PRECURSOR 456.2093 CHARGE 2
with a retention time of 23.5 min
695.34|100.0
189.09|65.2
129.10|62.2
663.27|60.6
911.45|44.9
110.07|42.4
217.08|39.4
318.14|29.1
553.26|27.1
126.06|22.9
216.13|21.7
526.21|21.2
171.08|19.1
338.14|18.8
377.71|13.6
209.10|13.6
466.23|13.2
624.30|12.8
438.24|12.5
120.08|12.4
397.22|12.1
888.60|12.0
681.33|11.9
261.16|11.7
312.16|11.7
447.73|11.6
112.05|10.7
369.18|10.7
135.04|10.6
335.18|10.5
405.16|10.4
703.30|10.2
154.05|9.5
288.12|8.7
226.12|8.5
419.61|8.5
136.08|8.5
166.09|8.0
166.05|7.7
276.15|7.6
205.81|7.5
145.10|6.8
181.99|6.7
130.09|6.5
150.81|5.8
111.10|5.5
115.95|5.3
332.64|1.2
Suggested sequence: SEAASKGDF
Assignment confidence: high
Next best: none
Modifications: none | Calculated monoisotopic mass: 910.4032 Da | Backbone bonds with an ion: 6 of 8 | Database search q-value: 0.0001 | Source protein: Unconventional myosin-Ib (MYO1B, O43795) | Protein's organism: Homo sapiens | Residues whose order the peaks leave open: S1-E2, G7-D8
Explained peaks: y7 695.34, a2 189.09, b2 217.08, y5 553.26, y3 338.14, y4 466.23, y6 624.30, imm F 120.08, b3 288.12, y1 166.09

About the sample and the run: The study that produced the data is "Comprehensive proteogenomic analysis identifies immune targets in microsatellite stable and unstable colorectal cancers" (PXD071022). Origin (species): Homo sapiens. Sample details: material: primary tumor tissue (sigmoid colon); clinical group: colon adenocarcinoma; extract: HLA class I peptides (W6/32 immunoprecipitation). Digestion protocol: none (no protease). The instrument used was Orbitrap Ascend.